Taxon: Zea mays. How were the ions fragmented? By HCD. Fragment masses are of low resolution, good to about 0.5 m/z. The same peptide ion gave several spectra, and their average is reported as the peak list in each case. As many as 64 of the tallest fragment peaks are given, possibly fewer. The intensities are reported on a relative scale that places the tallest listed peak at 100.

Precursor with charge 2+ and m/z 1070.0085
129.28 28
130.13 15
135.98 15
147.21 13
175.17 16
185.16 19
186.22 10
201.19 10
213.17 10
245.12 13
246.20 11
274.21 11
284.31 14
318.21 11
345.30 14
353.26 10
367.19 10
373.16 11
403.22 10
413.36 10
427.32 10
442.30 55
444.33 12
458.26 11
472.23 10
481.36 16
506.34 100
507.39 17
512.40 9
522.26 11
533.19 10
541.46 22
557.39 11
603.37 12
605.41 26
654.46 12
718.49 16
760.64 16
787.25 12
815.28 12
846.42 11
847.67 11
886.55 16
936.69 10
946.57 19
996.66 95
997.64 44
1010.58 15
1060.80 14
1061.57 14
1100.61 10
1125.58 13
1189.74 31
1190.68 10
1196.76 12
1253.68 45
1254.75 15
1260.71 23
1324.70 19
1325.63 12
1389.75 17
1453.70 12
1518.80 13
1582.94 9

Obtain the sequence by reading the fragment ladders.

With a charge of 2+, the precursor at m/z 1070.0085 amounts to 2138.002 Da as a neutral molecule.

y ladder as read from the C-terminus, with water plus a proton (19.018) as the base:
y1 175.17: +156.15 = R
y(n) 506.34: +331.17 = a gap, left open
y(n) 605.41: +99.07 = V
y(n) 718.49: +113.08 = L/I
y(n) 1010.58: +292.09 = possibly E + Y
y(n) 1125.58: +115.00 = D
y(n) 1196.76: +71.18 = A
y(n) 1253.68: +56.92 = G
y(n) 1324.70: +71.02 = A
y(n) 1453.70: +129.00 = E
Spacing between the final y ion and MH+: 685.31 = a gap, left open

b series, reading in from the N-terminus, initial value a proton (1.007):
b2 185.16: +184.15 = possibly A + L/I, or P + S
b3 284.31: +99.15 = V
b(n) 444.33: +160.02 = possibly C + G
b(n) 557.39: +113.06 = L/I
b(n) 886.55: +329.16 = a gap, left open

The complement of y 1453.70 lies 128.93 from b 557.39: E

What the steps support is (184.15 Da)V(160.02 Da)LEEAGAD(292.09 Da)LV(331.17 Da)R; they leave the rest open. I and L are not distinguished.

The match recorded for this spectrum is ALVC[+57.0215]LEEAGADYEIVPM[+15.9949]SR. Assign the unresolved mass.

AL accounts for the 184.15 gap (calc. 184.121).
C[+57.0215] accounts for the 160.02 gap (calc. 160.031).
YE accounts for the 292.09 gap (calc. 292.106).
PM[+15.9949]S accounts for the 331.17 gap (calc. 331.120).
Peptide mass: 2138.002 Da (calculated).

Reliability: 99%
Peak labels: 175.17 is y1, 185.16 is b2, 284.31 is b3, 444.33 is b4, 506.34 is y4, 507.39 is y4 iso1, 557.39 is b5, 605.41 is y5, 718.49 is y6, 886.55 is b8, 996.66 is b10-H2O, 997.64 is b10-H2O iso1, 1010.58 is y8, 1125.58 is y9, 1196.76 is y10, 1253.68 is y11, 1254.75 is y11 iso1, 1324.70 is y12, 1325.63 is y12 iso1, 1453.70 is y13